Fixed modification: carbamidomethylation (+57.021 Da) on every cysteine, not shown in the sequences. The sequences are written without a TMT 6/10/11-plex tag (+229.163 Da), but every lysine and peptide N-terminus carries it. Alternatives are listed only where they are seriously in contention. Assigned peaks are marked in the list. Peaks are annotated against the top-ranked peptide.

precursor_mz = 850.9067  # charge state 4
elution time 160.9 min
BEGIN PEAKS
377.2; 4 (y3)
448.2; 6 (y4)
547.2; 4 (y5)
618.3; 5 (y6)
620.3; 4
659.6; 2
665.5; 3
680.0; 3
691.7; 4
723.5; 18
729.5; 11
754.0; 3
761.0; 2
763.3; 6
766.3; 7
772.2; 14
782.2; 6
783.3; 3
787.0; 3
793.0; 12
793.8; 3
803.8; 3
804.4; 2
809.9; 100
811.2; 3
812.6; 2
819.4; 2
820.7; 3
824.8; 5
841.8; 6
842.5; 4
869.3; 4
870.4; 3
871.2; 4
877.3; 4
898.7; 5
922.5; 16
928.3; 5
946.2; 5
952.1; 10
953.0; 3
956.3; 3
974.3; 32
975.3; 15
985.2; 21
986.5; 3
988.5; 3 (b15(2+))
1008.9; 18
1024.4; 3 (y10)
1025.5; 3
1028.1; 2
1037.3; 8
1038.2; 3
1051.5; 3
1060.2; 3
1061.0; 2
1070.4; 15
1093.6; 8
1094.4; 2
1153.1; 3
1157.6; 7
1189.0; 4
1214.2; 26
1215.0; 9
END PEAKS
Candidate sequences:
#1 WPNLIHEPLDQGN[Deamidated]CAGSWAFSTAAVASDR (prob. 35%)
#2 WPN[Deamidated]LIHEPLDQGNCAGSWAFSTAAVASDR (prob. 35%)
#3 WPNLIHEPLDQ[Deamidated]GNCAGSWAFSTAAVASDR (prob. 10%)
#4 something unlisted (prob. 20%)
Too few site-determining ions to place the modification firmly.
Neutral mass: 3399.598 Da

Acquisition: Organism(s): Homo sapiens. The peptides come from proteins digested with trypsin. MS/MS on Orbitrap Fusion, fragmentation by CID. Fragment m/z values are accurate only to about 0.5.